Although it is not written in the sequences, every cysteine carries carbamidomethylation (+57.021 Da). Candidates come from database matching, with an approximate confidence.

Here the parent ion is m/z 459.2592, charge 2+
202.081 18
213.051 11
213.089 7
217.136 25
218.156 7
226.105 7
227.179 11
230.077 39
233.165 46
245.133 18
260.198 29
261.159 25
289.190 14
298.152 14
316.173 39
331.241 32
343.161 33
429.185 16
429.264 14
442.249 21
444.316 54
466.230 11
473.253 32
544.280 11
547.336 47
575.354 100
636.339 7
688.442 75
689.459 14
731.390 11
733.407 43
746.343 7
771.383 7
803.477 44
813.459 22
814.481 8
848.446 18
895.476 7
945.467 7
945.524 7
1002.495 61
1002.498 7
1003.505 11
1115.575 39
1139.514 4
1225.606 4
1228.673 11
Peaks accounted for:
* 260.198 = y2
* 331.241 = y3
* 444.316 = y4
* 575.354 = y5
* 688.442 = y6
* 803.477 = y7
* 230.077 = b2
* 343.161 = b3
* 213.051 = b2-NH3
* 202.081 = a2
Peptide matches:
1) NDLMLALK (prob. 0.99)
Modified residues: none | Calculated mass: 916.5052 Da | Mass error: -1.5 ppm | Matched intensity: 40% | Bond coverage: 6 of 7 | Observed mass: 916.504 Da

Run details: Sample origin: Oncorhynchus mykiss. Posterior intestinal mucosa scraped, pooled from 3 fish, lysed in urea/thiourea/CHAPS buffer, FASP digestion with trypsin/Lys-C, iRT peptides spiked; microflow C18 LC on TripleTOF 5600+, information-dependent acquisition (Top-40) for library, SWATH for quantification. Sample details: material: posterior intestinal mucosa; treatment: mock exposure (sterile tryptic soya broth); time: 3 days post exposure; extract: FASP tryptic digest. The enzyme used for digestion was trypsin. For these measurements the instrument was TripleTOF 5600.